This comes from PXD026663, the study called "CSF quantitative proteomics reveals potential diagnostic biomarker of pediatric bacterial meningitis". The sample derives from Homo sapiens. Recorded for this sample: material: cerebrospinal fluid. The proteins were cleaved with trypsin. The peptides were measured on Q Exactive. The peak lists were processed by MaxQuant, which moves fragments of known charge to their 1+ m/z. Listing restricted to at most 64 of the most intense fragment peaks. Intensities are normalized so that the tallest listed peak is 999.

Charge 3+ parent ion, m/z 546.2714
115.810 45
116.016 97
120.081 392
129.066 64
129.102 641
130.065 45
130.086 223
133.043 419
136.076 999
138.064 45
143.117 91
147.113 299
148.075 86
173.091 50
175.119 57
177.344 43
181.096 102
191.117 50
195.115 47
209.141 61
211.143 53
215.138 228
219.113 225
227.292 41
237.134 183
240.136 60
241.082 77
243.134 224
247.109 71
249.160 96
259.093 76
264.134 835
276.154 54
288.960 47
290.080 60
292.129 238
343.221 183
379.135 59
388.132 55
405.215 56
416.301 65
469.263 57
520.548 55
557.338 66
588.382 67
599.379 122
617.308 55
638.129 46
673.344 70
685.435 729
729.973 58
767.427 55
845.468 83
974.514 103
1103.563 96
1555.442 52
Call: (cam)-AYLEEEC(cam)PATLRK
Estimated probability: 85%
Modified residues: carbamidomethylation on the N-terminus and carbamidomethylation on C7; Share of listed intensity explained: 69%; Backbone bonds with an ion: 10 of 12; Protein: Zinc-alpha-2-glycoprotein (AZGP1, P25311); Protein's organism: Homo sapiens; Measured neutral mass: 1635.792 Da
Peak assignments: 147.113: y1, 416.301: y3, 588.382: y5, 685.435: y6, 343.221: y6²⁺, 845.468: y7, 974.514: y8, 1103.563: y9, 673.344: y11²⁺, 129.066: b1, 292.129: b2, 405.215: b3, 129.102: y1-H2O, 130.086: y1-NH3, 264.134: a2, 173.091: internal AT, 215.138: internal TL, 241.082: internal EE-H2O, 243.134: internal LE, 259.093: internal EE, 290.080: internal EC(cam), 388.132: internal EEE, 133.043: imm(C(cam)), 136.076: imm(Y)